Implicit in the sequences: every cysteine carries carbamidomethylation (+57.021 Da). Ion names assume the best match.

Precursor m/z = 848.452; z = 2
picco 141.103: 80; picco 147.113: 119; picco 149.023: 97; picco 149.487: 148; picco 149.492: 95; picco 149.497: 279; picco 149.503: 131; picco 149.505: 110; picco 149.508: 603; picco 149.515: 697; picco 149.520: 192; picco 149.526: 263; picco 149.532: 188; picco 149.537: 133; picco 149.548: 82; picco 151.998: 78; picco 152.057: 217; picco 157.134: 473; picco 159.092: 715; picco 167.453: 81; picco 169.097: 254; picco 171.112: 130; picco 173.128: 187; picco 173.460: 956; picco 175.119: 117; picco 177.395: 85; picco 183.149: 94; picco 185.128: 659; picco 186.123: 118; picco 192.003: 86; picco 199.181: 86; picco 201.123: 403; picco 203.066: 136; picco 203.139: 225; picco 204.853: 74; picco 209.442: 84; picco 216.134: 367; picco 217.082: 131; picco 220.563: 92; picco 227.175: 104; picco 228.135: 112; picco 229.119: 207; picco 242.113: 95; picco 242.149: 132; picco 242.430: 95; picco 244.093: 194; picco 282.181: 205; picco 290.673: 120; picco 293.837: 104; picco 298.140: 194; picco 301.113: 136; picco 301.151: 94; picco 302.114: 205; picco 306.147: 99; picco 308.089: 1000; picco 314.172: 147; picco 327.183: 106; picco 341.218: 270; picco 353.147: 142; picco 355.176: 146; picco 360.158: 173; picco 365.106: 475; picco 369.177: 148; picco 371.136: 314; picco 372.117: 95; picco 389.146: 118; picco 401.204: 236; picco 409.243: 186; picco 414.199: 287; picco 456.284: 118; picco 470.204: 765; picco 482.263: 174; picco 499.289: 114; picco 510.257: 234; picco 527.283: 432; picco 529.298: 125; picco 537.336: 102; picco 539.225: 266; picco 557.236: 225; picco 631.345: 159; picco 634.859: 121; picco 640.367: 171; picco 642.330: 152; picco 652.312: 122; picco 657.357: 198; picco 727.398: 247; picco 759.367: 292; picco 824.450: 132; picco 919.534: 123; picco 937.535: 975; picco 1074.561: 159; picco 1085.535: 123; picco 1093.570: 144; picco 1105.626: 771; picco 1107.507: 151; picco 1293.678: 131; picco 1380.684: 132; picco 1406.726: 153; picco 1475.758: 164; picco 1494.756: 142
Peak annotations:
203.139  y2+ +LA
759.367  y7+
185.128  b2+ +LA
314.172  b3+ +E
401.204  b4+ +S
529.298  b5+ +K
727.398  b7+ +PT
824.450  b8+ +P
937.535  b9+ +L
1105.626  b11+ +PA
1406.726  b13+ +WD
1494.756  y14-NH3+
1475.758  b14-H2O+
157.134  a2+
282.181  internal LPA
355.176  internal PAW
371.136  internal WDS-H2O
389.146  internal WDS
409.243  internal PTPL
470.204  internal PAWD
557.236  internal PAWDS
159.092  imm W
Top hit: LAESKPTPLPAWDSLA
Estimated confidence: 99%
Monoisotopic mass: 1694.8879 Da
Intensity explained: 33%
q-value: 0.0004
Neutral mass: 1694.889 Da
Residues whose order the peaks leave open: L1-A2, P6-T7, P10-A11, W12-D13, L15-A16

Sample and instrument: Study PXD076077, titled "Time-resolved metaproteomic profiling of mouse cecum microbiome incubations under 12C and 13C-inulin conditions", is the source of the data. The proteins had been digested by trypsin. Tandem mass spectra were obtained on Orbitrap Fusion by means of HCD fragmentation.